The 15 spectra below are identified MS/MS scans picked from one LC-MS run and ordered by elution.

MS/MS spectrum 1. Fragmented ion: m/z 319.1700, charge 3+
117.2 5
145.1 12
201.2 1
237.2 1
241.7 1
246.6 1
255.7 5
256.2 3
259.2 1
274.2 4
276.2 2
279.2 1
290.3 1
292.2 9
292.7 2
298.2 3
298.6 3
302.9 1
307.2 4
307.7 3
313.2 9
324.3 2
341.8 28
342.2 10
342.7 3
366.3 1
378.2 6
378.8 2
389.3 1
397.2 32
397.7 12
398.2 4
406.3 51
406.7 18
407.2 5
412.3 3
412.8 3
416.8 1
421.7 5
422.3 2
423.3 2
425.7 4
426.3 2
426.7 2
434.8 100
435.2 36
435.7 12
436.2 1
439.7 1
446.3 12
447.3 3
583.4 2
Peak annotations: 276.2 = y2 | 446.3 = y4 | 292.2 = y5++ | 341.8 = y6++ | 406.3 = y7++ | 434.8 = y8++ | 145.1 = b2 | 274.2 = b3 | 255.7 = b5++ | 397.2 = y7-H2O++ | 117.2 = a2 | 313.2 = precursor-H2O+++ | 447.3 = y4 13C
Possible sequences:
#1 SGEVHGLTR, 0.99
Protein: Threonine--tRNA ligase (thrS, B7GR13)

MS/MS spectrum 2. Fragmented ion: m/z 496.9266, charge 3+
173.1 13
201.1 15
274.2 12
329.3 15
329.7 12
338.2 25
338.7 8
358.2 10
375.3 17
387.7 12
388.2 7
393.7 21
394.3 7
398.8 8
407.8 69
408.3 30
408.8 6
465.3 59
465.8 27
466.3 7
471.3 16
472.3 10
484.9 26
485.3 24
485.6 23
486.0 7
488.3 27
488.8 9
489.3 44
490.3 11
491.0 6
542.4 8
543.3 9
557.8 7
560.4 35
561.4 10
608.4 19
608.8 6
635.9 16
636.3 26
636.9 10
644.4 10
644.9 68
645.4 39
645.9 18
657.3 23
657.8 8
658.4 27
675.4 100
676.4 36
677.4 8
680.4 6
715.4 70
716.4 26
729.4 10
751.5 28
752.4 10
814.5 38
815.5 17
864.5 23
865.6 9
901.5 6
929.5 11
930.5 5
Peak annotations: 274.2 = y2 | 375.3 = y3 | 489.3 = y4 | 560.4 = y5 | 675.4 = y6 | 338.2 = y6++ | 387.7 = y7++ | 644.9 = y12++ | 201.1 = b2 | 644.4 = b6 | 715.4 = b7 | 814.5 = b8 | 407.8 = b8++ | 929.5 = b9 | 465.3 = b9++ | 557.8 = b11++ | 608.4 = b12++ | 657.8 = b13++ | 471.3 = y4-H2O | 542.4 = y5-H2O | 543.3 = y5-NH3 | 657.3 = y6-H2O | 398.8 = b8-H2O++ | 173.1 = a2 | 358.2 = b7++ or y3-NH3 | 491.0 = precursor-H2O+++ | 490.3 = y4 13C | 561.4 = y5 13C | 676.4 = y6 13C | 716.4 = b7 13C | 815.5 = b8 13C | 930.5 = b9 13C
Possible sequences:
#1 SLDKAEAVDANTVR, 0.99
Protein: Extracellular solute-binding protein, family 5 (Blon_2012, B7GUD3)

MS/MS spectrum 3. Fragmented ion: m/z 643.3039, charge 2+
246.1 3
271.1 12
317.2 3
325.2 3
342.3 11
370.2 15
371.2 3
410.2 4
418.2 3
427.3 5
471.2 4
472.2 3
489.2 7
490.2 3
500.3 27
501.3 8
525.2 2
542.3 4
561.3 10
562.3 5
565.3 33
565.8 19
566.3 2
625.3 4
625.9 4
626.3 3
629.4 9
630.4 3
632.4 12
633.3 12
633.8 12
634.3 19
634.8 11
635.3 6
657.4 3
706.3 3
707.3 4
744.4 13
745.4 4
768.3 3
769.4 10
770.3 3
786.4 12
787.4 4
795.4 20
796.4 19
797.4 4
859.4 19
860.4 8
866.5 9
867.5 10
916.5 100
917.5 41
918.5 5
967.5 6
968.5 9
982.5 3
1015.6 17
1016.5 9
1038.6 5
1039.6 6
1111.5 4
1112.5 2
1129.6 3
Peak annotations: 500.3 = y4 | 629.4 = y5 | 744.4 = y6 | 859.4 = y7 | 916.5 = y8 | 1015.6 = y9 | 1129.6 = y10 | 565.3 = y10++ | 271.1 = b3 | 370.2 = b4 | 427.3 = b5 | 542.3 = b6 | 657.4 = b7 | 786.4 = b8 | 982.5 = b10 | 410.2 = b5-NH3 | 525.2 = b6-NH3 | 768.3 = b8-H2O | 769.4 = b8-NH3 | 342.3 = a4 | 634.3 = precursor-H2O++ | 371.2 = b4 13C | 501.3 = y4 13C | 630.4 = y5 13C | 745.4 = y6 13C | 770.3 = b8-NH3 13C | 787.4 = b8 13C | 860.4 = y7 13C | 917.5 = y8 13C | 1016.5 = y9 13C
Possible sequences:
#1 GVNVGDDEPVER, 0.99
Protein: 2-isopropylmalate synthase (leuA, B7GT76)

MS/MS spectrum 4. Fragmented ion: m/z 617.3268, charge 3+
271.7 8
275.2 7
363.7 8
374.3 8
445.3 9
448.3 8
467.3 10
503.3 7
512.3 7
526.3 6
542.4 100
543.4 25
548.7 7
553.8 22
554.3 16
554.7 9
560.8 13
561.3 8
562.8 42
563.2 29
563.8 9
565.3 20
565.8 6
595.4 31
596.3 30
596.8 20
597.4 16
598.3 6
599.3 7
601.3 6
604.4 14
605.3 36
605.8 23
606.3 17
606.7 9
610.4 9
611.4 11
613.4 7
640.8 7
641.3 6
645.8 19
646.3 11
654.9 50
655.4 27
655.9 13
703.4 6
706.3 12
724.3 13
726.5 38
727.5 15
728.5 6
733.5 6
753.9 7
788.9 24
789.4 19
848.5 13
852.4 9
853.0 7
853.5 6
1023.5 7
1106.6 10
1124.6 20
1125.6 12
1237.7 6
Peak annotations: 275.2 = y2 | 374.3 = y3 | 445.3 = y4 | 542.4 = y5 | 271.7 = y5++ | 613.4 = y6 | 726.5 = y7 | 363.7 = y7++ | 1023.5 = b10 | 512.3 = b10++ | 1124.6 = b11 | 562.8 = b11++ | 1237.7 = b12 | 654.9 = b13++ | 703.4 = b14++ | 788.9 = b16++ | 852.4 = b17++ | 595.4 = y6-H2O | 503.3 = b10-H2O++ | 1106.6 = b11-H2O | 553.8 = b11-H2O++ | 610.4 = b12-H2O++ | 645.8 = b13-H2O++ | 611.4 = precursor-H2O+++ | 543.4 = y5 13C | 727.5 = y7 13C | 1125.6 = b11 13C
Possible sequences:
#1 VGITHLGDDDTIAPAVQK, 0.90
Protein: Extracellular solute-binding protein, family 3 (Blon_0747, B7GPX1)

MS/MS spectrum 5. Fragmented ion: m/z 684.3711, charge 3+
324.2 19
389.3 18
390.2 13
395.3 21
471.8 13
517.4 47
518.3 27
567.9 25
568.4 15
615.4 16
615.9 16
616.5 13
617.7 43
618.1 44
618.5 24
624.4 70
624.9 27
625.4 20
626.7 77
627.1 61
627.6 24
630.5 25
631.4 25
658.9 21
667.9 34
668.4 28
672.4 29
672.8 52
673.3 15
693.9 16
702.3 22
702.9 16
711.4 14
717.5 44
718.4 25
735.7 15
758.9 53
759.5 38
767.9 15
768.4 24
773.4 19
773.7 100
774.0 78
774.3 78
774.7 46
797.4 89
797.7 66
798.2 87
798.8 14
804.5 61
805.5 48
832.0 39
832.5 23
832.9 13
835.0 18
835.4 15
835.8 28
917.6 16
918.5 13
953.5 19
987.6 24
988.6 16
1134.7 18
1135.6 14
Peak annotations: 389.3 = y4 | 517.4 = y5 | 630.5 = y6 | 717.5 = y7 | 804.5 = y8 | 672.4 = b6 | 987.6 = b9 | 1134.7 = b10 | 567.9 = b10++ | 624.4 = b11++ | 667.9 = b12++ | 711.4 = b13++ | 767.9 = b14++ | 832.0 = b15++ | 658.9 = b12-H2O++ | 917.6 = y9 or b17++ | 718.4 = y7 13C | 988.6 = b9 13C | 1135.6 = b10 13C
Possible sequences:
#1 VLTDKDTTLFLSSIQNGAK, 0.99
Protein: Allergen V5/Tpx-1 family protein (Blon_1259, B7GRB7)

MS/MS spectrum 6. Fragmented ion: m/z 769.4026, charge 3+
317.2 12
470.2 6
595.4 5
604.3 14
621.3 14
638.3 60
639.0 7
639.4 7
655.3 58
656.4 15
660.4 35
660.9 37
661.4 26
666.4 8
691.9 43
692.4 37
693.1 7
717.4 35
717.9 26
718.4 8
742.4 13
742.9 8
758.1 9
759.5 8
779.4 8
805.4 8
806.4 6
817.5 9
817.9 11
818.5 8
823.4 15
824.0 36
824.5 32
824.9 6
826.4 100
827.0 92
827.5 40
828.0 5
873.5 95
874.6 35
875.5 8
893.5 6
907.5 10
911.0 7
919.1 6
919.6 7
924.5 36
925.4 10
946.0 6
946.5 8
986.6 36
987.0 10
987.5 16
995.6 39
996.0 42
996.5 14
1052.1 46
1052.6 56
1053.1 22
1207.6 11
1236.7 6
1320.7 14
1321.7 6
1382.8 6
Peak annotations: 317.2 = y3 | 660.4 = y6 | 759.5 = y7 | 873.5 = y8 | 986.6 = y9 | 1382.8 = y13 | 691.9 = y13++ | 826.4 = y16++ | 919.1 = y18++ | 470.2 = b5 | 655.3 = b7 | 823.4 = b9 | 924.5 = b10 | 1207.6 = b13 | 604.3 = b13++ | 1320.7 = b14 | 660.9 = b14++ | 717.4 = b15++ | 824.0 = b17++ | 995.6 = b20++ | 1052.1 = b21++ | 817.5 = y16-H2O++ | 638.3 = b7-NH3 | 805.4 = b9-H2O | 907.5 = b10-NH3 | 595.4 = b13-H2O++ | 742.4 = y14++ or y7-NH3 | 656.4 = b7 13C | 874.6 = y8 13C | 925.4 = b10 13C | 1321.7 = b14 13C
Possible sequences:
#1 VANNAGQPATPADLINVDEVIGK, 0.90
Protein: Phosphoglucomutase, alpha-D-glucose phosphate-specific (Blon_2184, B7GN89)

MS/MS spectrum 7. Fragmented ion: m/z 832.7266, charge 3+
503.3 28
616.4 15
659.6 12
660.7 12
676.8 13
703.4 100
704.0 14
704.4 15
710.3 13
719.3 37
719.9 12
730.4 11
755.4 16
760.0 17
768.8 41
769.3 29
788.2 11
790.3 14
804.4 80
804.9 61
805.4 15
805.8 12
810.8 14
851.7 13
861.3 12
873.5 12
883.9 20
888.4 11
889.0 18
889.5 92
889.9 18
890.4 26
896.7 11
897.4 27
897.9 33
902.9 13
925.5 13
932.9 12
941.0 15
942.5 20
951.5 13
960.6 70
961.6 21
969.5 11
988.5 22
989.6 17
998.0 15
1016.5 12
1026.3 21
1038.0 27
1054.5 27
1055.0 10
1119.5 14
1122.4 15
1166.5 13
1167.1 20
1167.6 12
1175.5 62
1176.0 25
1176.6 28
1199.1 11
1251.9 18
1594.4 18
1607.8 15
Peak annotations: 503.3 = y4 | 616.4 = y5 | 703.4 = y6 | 889.5 = y7 | 960.6 = y8 | 1122.4 = b10 | 719.3 = b13++ | 768.8 = b14++ | 1607.8 = b15 | 804.4 = b15++ | 897.4 = b16++ | 941.0 = b17++ | 1054.5 = b19++ | 1175.5 = b21++ | 942.5 = y8-H2O | 710.3 = b13-H2O++ | 760.0 = b14-H2O++ | 988.5 = b18-H2O++ | 961.6 = y8 13C
Possible sequences:
#1 MNFSNGDKLDAEDVAWSINELK, 0.90
Protein: Extracellular solute-binding protein, family 5 (Blon_2012, B7GUD3)

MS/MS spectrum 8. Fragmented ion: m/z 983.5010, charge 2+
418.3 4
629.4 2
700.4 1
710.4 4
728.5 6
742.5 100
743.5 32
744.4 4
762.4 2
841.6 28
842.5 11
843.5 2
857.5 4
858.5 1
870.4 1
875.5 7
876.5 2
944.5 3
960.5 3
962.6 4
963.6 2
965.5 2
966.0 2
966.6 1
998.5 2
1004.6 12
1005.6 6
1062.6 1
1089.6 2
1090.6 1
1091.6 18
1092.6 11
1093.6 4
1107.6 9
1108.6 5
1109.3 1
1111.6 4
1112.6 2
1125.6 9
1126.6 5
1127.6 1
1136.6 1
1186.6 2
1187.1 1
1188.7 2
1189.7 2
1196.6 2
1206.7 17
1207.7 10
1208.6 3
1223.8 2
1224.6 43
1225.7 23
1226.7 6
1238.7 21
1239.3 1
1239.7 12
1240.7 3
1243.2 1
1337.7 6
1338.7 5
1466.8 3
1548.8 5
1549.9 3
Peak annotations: 418.3 = y4 | 742.5 = y7 | 841.6 = y8 | 1004.6 = y9 | 1091.6 = y10 | 1238.7 = y11 | 1337.7 = y12 | 1466.8 = y13 | 629.4 = b6 | 728.5 = b7 | 875.5 = b8 | 962.6 = b9 | 1125.6 = b10 | 1224.6 = b11 | 1548.8 = b14 | 710.4 = b7-H2O | 857.5 = b8-H2O | 944.5 = b9-H2O | 1107.6 = b10-H2O | 1206.7 = b11-H2O | 743.5 = y7 13C | 842.5 = y8 13C | 858.5 = b8-H2O 13C | 876.5 = b8 13C | 963.6 = b9 13C | 1005.6 = y9 13C | 1092.6 = y10 13C | 1126.6 = b10 13C | 1207.7 = b11-H2O 13C | 1225.7 = b11 13C | 1338.7 = y12 13C
Possible sequences:
#1 ILDGTEVFSYVPNIGDAR, 0.99
Protein: homocysteine desulfhydrase (Blon_0757, B7GPY1)

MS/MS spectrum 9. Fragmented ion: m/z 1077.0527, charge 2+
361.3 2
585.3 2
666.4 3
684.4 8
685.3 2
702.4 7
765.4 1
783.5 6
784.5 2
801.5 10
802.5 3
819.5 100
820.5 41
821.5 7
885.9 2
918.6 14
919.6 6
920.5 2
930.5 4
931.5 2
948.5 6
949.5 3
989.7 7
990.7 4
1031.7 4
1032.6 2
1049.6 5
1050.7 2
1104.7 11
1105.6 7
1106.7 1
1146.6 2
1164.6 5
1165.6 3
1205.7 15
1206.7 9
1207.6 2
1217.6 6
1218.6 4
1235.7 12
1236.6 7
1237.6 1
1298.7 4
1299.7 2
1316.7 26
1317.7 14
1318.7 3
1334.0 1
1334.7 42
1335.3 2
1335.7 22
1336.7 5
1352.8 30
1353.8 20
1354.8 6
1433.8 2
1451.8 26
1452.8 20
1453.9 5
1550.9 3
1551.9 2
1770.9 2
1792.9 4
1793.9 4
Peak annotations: 361.3 = y3 | 819.5 = y7 | 918.6 = y8 | 989.7 = y9 | 1104.7 = y10 | 1205.7 = y11 | 1352.8 = y12 | 1451.8 = y13 | 1550.9 = y14 | 702.4 = b7 | 801.5 = b8 | 948.5 = b9 | 1049.6 = b10 | 1164.6 = b11 | 1235.7 = b12 | 1334.7 = b13 | 1792.9 = b17 | 1433.8 = y13-H2O | 684.4 = b7-H2O | 783.5 = b8-H2O | 930.5 = b9-H2O | 1031.7 = b10-H2O | 1146.6 = b11-H2O | 1217.6 = b12-H2O | 1316.7 = b13-H2O | 685.3 = b7-H2O 13C | 820.5 = y7 13C | 919.6 = y8 13C | 949.5 = b9 13C | 990.7 = y9 13C | 1050.7 = b10 13C | 1105.6 = y10 13C | 1165.6 = b11 13C | 1206.7 = y11 13C | 1218.6 = b12-H2O 13C | 1236.6 = b12 13C | 1317.7 = b13-H2O 13C | 1353.8 = y12 13C | 1452.8 = y13 13C | 1551.9 = y14 13C | 1793.9 = b17 13C
Possible sequences:
#1 AVDDTTVVFTDAVPFDVTLK, 0.90
Protein: Extracellular solute-binding protein, family 5 (Blon_0870, B7GQ90)

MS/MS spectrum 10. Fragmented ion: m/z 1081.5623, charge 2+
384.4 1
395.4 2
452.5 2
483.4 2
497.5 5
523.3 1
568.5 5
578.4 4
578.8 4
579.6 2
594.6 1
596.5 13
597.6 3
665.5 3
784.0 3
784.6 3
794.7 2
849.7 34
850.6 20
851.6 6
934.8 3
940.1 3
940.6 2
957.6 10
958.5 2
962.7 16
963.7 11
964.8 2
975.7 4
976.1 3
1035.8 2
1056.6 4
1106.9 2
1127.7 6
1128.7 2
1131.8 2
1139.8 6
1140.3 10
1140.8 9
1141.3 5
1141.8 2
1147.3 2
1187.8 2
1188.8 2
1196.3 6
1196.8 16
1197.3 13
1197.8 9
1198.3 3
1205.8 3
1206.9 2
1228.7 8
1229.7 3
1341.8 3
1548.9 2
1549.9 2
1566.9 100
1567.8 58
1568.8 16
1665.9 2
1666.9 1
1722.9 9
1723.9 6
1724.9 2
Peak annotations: 395.4 = y3 | 523.3 = y4 | 794.7 = y7 | 957.6 = y8 | 1056.6 = y9 | 1127.7 = y10 | 1228.7 = y11 | 1341.8 = y12 | 1566.9 = y14 | 784.0 = y14++ | 1665.9 = y15 | 1722.9 = y16 | 940.1 = y18++ | 975.7 = y19++ | 497.5 = b6 | 596.5 = b7 | 934.8 = b10 | 1035.8 = b11 | 1106.9 = b12 | 1205.8 = b13 | 1548.9 = y14-H2O | 578.4 = b7-H2O | 1187.8 = b13-H2O | 1188.8 = b13-NH3 | 568.5 = a7 | 597.6 = b7 13C | 958.5 = y8 13C | 1128.7 = y10 13C | 1206.9 = b13 13C | 1229.7 = y11 13C | 1567.8 = y14 13C | 1666.9 = y15 13C | 1723.9 = y16 13C
Possible sequences:
#1 IVAGVGVPQLTAVYEAAQAC[+45.9877]R, 0.90
Protein: Inosine-5'-monophosphate dehydrogenase (guaB, Q8G3N6)

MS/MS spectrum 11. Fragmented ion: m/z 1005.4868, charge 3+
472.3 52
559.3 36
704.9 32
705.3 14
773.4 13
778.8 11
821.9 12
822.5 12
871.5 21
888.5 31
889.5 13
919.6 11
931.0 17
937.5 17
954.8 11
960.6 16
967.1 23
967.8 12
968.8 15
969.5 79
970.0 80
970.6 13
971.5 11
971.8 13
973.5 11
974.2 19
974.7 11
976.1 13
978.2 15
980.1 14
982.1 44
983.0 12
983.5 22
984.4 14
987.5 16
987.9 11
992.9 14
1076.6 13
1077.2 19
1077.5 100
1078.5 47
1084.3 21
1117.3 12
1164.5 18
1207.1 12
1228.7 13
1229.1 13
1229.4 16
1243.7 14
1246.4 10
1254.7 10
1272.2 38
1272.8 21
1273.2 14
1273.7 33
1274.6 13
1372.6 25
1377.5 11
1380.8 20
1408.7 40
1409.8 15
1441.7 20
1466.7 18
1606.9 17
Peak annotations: 472.3 = y4 | 559.3 = y5 | 773.4 = y7 | 888.5 = y8 | 1164.5 = y10 | 1408.7 = y12 | 704.9 = y12++ | 821.9 = y14++ | 871.5 = y15++ | 969.5 = y17++ | 1077.5 = b11 | 1273.7 = b13 | 1372.6 = b14 | 1606.9 = b16 | 1228.7 = b23++ | 1272.2 = b24++ | 983.5 = y9-H2O | 889.5 = y8 13C | 984.4 = y9-H2O 13C | 1078.5 = b11 13C | 1274.6 = b13 13C | 1409.8 = y12 13C
Possible sequences:
#1 AAAPEYFNGGVPVVSFPFYIDDVSPEAR, 0.90
Protein: YbhB/YbcL family Raf kinase inhibitor-like protein (Blon_0179, B7GT85)

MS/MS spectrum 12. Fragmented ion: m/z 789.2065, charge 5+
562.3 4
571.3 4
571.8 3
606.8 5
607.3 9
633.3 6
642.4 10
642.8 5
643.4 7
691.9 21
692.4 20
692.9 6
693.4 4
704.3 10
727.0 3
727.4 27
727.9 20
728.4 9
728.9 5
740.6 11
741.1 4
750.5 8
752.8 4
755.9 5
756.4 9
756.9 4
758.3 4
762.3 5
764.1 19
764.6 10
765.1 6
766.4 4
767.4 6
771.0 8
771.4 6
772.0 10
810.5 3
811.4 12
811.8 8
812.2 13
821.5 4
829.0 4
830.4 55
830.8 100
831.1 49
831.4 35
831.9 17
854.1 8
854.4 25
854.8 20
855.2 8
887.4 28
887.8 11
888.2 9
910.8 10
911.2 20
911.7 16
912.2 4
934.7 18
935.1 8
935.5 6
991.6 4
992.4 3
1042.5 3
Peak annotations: 740.6 = y20+++ | 830.8 = y24+++ | 887.4 = y26+++ | 934.7 = y28+++ | 562.3 = b5 | 633.3 = b6 | 1042.5 = b11 | 704.3 = y7 or b7 | 911.2 = b21++ or y27+++
Possible sequences:
#1 FDVEAAAPVAAVAAVAGAAAPAEEEKDEFDVILSAVGDKK, 0.90
Protein: Large ribosomal subunit protein bL12 (rplL, B7GNG8)

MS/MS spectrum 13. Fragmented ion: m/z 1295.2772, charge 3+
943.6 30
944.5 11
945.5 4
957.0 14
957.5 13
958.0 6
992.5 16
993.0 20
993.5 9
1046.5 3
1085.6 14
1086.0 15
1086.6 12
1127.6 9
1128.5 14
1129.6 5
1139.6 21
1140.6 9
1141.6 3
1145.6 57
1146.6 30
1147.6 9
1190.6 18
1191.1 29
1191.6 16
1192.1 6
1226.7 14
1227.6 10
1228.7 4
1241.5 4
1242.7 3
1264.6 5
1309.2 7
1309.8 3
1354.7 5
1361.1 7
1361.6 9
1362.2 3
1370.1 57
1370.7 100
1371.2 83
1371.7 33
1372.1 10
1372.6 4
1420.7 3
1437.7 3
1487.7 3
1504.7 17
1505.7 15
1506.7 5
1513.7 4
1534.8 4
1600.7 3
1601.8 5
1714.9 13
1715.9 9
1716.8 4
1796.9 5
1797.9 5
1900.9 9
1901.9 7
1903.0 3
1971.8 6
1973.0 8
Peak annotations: 943.6 = y9 | 1139.6 = y11 | 1226.7 = y12 | 1354.7 = y14 | 957.0 = y20++ | 992.5 = y21++ | 1085.6 = y22++ | 1190.6 = y24++ | 1370.1 = y27++ | 1046.5 = b10 | 1145.6 = b11 | 1242.7 = b12 | 1504.7 = b14 | 1601.8 = b15 | 1714.9 = b16 | 1900.9 = b17 | 1361.1 = y27-H2O++ | 1127.6 = b11-H2O | 1128.5 = b11-NH3 | 1487.7 = b14-NH3 | 944.5 = y9 13C | 1129.6 = b11-NH3 13C | 1140.6 = y11 13C | 1146.6 = b11 13C | 1227.6 = y12 13C | 1505.7 = b14 13C | 1715.9 = b16 13C | 1901.9 = b17 13C
Possible sequences:
#1 ALADFADLNDVPDFPIWAPDMAGSGASPVPSEVDSGPR, 0.90
Protein: Alpha/beta hydrolase fold protein (Blon_2075, B7GUJ3)

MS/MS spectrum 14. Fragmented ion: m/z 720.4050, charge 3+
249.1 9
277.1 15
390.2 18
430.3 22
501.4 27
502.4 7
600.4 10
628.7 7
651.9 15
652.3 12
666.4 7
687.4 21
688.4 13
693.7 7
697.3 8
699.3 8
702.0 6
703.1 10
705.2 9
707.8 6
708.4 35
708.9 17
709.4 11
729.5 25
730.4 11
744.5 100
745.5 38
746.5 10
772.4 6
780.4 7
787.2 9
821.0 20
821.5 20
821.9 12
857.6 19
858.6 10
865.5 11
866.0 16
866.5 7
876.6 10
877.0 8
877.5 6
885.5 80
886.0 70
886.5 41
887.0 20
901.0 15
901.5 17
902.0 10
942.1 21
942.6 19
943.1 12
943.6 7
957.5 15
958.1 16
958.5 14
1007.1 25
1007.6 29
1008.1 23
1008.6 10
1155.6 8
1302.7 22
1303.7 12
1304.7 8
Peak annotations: 430.3 = y4 | 501.4 = y5 | 600.4 = y6 | 687.4 = y7 | 744.5 = y8 | 857.6 = y9 | 772.4 = y15++ | 885.5 = y17++ | 942.1 = y18++ | 277.1 = b2 | 390.2 = b3 | 729.5 = b6 | 1155.6 = b10 | 1302.7 = b11 | 651.9 = b11++ | 708.4 = b12++ | 780.4 = b14++ | 865.5 = b16++ | 901.0 = b17++ | 957.5 = b18++ | 1007.1 = b19++ | 876.6 = y17-H2O++ | 821.0 = b15-H2O++ | 249.1 = a2 | 502.4 = y5 13C | 688.4 = y7 13C | 730.4 = b6 13C | 745.5 = y8 13C | 858.6 = y9 13C | 1303.7 = b11 13C
Possible sequences:
#1 LYLPELPVDDFLGSVAALVK, 0.99
Protein: branched-chain-amino-acid transaminase (Blon_1574, B7GS73)

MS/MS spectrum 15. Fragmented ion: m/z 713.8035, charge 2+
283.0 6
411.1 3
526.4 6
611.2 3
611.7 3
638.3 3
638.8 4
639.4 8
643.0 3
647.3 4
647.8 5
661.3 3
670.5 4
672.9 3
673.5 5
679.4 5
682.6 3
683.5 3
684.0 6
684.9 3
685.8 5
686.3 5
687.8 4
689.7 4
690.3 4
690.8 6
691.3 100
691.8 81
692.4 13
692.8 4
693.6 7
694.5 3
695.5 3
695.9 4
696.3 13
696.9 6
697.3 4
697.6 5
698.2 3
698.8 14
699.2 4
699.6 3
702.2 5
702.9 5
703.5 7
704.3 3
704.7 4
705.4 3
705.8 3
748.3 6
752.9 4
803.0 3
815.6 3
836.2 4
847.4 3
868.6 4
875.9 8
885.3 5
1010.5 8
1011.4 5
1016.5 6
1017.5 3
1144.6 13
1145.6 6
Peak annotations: 283.0 = y2 | 411.1 = y4 | 611.2 = y6 | 748.3 = y7 | 847.4 = y8 | 1010.5 = y9 | 679.4 = b6 | 1016.5 = b9 | 1144.6 = b11 | 661.3 = b6-H2O | 1011.4 = y9 13C | 1017.5 = b9 13C | 1145.6 = b11 13C
Possible sequences:
#1 TDSIYVHTVGAC[+45.9877]D, 0.90
Protein: Pyruvate kinase (Blon_1745, B7GSZ0)

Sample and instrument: The study covers Bifidobacterium longum subsp. infantis and Bifidobacterium longum subsp. infantis ATCC 15697 = JCM 1222 = DSM 20088. Mid-exponential cell pellets, PBS-washed, lysed in SDS and sonicated; S-Trap reduction, alkylation and trypsin digestion; ZipTip C18 cleanup; Easy-nLC 1000 nanoLC on Orbitrap Fusion, label-free, PEAKS search with 15N as a variable modification. Sample details: strain: ATCC 15697 (UMA 272); material: cells; medium: modified MRS with L-cysteine 0.03% only; time: mid-exponential phase. The protease here was trypsin. Analysis was carried out on Orbitrap Fusion. Fragment masses are of low resolution, good to about 0.5 m/z.